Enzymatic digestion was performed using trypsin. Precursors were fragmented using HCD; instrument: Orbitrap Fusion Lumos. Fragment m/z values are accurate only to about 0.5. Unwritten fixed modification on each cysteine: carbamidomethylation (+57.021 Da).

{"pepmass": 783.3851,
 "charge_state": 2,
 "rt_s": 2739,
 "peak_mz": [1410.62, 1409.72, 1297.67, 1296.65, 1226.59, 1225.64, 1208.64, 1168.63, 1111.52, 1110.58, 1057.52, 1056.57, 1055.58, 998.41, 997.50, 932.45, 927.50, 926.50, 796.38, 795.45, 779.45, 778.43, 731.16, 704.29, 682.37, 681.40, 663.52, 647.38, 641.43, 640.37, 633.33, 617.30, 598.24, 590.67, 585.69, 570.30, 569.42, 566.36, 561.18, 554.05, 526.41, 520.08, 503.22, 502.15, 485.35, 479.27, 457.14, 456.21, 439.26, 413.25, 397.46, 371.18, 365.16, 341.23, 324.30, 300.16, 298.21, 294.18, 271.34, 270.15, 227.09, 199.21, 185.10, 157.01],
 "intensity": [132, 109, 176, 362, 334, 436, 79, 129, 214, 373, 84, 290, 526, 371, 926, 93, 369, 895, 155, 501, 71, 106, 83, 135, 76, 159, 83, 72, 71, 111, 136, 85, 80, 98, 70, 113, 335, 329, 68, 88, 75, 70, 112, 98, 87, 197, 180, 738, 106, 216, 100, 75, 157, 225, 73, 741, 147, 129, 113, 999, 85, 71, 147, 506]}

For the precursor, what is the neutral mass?
Mass (neutral) 1564.756 Da, computed as (m/z − 1.00728) × 2.

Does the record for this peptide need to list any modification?
Modified: yes (carbamylation on the N-terminus).

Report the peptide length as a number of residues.
14 residues long.

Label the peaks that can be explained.
294.18: y2 | 365.16: y3 | 479.27: y4 | 566.36: y5 | 681.40: y6 | 795.45: y7 | 926.50: y8 | 997.50: y9 | 1110.58: y10 | 1225.64: y11 | 1296.65: y12 | 1409.72: y13 | 157.01: b1 | 270.15: b2 | 341.23: b3 | 456.21: b4 | 569.42: b5 | 640.37: b6 | 778.43: y7-NH3 | 1208.64: y11-NH3 | 324.30: b3-NH3 | 439.26: b4-NH3 | 457.14: b4 isotope | 570.30: b5 isotope | 682.37: y6 isotope | 796.38: y7 isotope | 927.50: y8 isotope | 998.41: y9 isotope | 1111.52: y10 isotope | 1226.59: y11 isotope | 1297.67: y12 isotope

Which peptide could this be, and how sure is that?
(carb)-ILADLAMNDSNAFK (85%)

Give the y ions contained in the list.
y2, y3, y4, y5, y6, y7, y8, y9, y10, y11, y12 and y13.

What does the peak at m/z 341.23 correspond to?
The peak at m/z 341.23 belongs to b3, i.e. the first 3 residues (ILA), charge 1+.

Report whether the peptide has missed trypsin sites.
No.

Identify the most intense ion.
Ion: b2. m/z: 270.15. Corresponds to the first 2 residues (IL), charge 1+.